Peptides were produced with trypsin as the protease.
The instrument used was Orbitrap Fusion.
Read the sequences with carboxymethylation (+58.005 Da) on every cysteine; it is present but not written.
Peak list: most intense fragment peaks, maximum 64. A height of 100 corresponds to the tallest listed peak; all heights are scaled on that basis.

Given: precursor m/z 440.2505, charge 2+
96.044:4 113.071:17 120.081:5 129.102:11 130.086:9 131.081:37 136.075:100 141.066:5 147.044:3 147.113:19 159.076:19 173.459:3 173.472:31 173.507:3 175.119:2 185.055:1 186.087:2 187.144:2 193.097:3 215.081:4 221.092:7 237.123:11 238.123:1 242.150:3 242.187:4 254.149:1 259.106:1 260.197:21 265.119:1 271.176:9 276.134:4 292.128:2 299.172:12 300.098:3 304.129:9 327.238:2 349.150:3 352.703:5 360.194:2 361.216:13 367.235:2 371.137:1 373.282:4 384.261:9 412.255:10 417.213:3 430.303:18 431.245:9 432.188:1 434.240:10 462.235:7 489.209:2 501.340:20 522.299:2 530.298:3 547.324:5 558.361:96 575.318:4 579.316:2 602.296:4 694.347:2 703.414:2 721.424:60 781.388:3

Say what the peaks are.
147.113 is y(1) +K, 260.197 is y(2) +L, 373.282 is y(3) +L, 430.303 is y(4) +G, 501.340 is y(5) +A, 558.361 is y(6) +G, 721.424 is y(7) +Y, 361.216 is y(7)²⁺, 159.076 is b(2) +GT, 129.102 is y(1)-H2O, 130.086 is y(1)-NH3, 242.187 is y(2)-H2O, 352.703 is y(7)-NH3²⁺, 141.066 is b(2)-H2O, 304.129 is b(3)-H2O, 432.188 is b(5)-H2O, 489.209 is b(6)-H2O, 602.296 is b(7)-H2O, 131.081 is a(2), 431.245 is precursor-H2O²⁺, 186.087 is int(GAG), 193.097 is int(YG-CO), 221.092 is int(YG), 237.123 is int(TY-CO), 242.150 is int(AGL), 265.119 is int(TY), 292.128 is int(YGA), 299.172 is int(GAGL), 349.150 is int(YGAG), 136.075 is Y immonium

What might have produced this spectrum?
  GTYGAGLLK (confident)

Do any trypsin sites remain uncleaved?
No site was missed.

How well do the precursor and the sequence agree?
From the calculated m/z, 440.2504, an error of +0.3 ppm follows.

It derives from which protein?
Plasminogen (PLG, P06867), residues 708 to 716 (shared; other genes: 23).

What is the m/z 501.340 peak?
The peak at m/z 501.340 comes from y(5), that is, the last 5 residues (AGLLK), charge 1+.